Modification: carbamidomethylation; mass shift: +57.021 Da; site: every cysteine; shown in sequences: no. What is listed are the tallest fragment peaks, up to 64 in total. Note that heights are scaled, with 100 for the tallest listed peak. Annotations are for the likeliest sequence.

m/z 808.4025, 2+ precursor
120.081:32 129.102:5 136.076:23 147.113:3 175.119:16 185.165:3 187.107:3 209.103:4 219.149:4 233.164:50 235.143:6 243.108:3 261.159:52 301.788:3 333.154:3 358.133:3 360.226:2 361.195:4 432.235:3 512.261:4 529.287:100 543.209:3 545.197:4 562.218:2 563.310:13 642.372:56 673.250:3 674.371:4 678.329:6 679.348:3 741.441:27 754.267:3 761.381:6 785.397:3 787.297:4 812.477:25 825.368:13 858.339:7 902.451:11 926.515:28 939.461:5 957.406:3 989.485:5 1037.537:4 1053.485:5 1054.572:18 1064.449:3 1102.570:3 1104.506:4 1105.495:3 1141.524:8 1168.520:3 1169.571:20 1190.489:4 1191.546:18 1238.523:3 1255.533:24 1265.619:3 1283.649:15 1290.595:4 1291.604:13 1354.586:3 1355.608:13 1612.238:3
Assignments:
175.119  y1
361.195  y2
432.235  y3
529.287  y4
642.372  y5
741.441  y6
812.477  y7
926.515  y8
1054.572  y9
1283.649  y11
333.154  b3
512.261  y4-NH3
545.197  b5-NH3
673.250  b6-NH3
787.297  b7-NH3
858.339  b8-NH3
957.406  b9-NH3
243.108  internal-QN
358.133  internal-QND
120.081  F immonium
Proposed peptide: FGQNDQNAVLPAWR (secure)
Molecular formula: C72H106N22O21; Theoretical neutral mass: 1614.7903 Da; Precursor error: +0.1 ppm; Share of listed intensity explained: 49%; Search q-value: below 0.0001; Protein match: FAD-binding PCMH-type domain-containing protein (SMACR_04478, A0A8S8ZZG7); Location: 448-461; Observed mass: 1614.790 Da; Order not shown by the fragments: F1-Q3, N4-D5

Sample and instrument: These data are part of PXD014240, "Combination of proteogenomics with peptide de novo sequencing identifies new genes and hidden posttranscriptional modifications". The sample derives from Sordaria macrospora. Sample details: strain: R19027 (wild type); genotype: wild type; genome: PRJNA391581; material: mycelium; time: 7 days; medium: BMM liquid medium; method: trypsin digestion, pH 8. Proteins were digested with trypsin.